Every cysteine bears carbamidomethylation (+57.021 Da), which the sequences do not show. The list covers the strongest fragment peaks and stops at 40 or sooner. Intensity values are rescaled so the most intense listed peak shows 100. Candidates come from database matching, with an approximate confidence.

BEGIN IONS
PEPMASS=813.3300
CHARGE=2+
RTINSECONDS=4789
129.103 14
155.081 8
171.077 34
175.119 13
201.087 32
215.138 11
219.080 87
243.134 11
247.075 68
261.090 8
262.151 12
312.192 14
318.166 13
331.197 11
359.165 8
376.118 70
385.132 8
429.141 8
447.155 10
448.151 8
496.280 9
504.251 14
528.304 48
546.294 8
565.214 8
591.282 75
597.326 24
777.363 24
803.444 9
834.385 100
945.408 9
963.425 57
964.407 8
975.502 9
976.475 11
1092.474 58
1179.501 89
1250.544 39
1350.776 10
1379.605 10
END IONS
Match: DMEASEEGWSQNSR
Confidence in the match: 99%
Mods: none
Calculated monoisotopic mass: 1624.6424 Da
Intensity explained: 73%
From protein: 3'-5' RNA nuclease TATDN2 (TATDN2, Q93075)
Residues: 433-446
Explained peaks:
y1+: 175.12
internal EA: 201.09
a2+: 219.08
b2+: 247.08
internal ME: 261.09
y2+: 262.15
y3-NH3+: 359.17
b3+: 376.12
b4-H2O+: 429.14
b4+: 447.16
y4+: 504.25
y5+: 591.28
y6+: 777.36
y7+: 834.39
y8-H2O+: 945.41
y8+: 963.43
y9+: 1092.47
y10+: 1179.50
y11+: 1250.54

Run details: Sampled organism(s): Homo sapiens. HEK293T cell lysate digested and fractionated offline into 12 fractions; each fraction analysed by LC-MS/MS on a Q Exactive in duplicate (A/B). Sample conditions: strain: HEK293T; material: cells; method: Q Exactive, data-dependent MS/MS. The digesting enzyme was trypsin. The method of fragmentation was HCD.